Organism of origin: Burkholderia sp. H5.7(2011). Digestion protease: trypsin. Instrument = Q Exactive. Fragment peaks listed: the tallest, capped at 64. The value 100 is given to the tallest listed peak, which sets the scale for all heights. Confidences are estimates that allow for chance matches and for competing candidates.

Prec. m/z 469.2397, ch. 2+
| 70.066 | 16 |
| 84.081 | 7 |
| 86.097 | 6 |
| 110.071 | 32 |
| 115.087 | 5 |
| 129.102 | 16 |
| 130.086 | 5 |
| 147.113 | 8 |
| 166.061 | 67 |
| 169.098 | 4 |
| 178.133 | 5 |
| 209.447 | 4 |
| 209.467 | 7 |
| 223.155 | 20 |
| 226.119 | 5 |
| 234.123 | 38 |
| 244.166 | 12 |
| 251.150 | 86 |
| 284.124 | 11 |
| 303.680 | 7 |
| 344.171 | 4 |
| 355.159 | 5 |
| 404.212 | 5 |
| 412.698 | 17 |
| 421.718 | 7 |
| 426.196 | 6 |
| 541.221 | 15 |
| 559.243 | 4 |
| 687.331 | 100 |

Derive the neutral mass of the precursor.
With 1.00728 as the proton mass, (m/z − 1.00728) × 2 = 936.465 Da.

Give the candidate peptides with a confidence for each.
1) IHPGEAADK (high)

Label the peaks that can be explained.
ion	m/z
y_7	687.331
b_2	251.150
immonium H	110.071
a_2	223.155
y_8 2+	412.698
y_1-H2O	129.102
immonium P	70.066
PGEAAD internal	541.221
PGE internal	284.124
y_1	147.113
immonium K-NH3	84.081
immonium L/I	86.097
PGEAA internal	426.196
y_4	404.212
PGEA internal	355.159
y_1-NH3	130.086
y_7 2+	344.171

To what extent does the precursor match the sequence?
That is an error of -1.8 ppm, since the calculated m/z is 469.2405.

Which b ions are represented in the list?
b2.

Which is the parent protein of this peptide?
Glutamine synthetase (glnA, A0AA89CCD6, Burkholderia cepacia), residues 389 to 397; it is shared, with other genes numbering 2.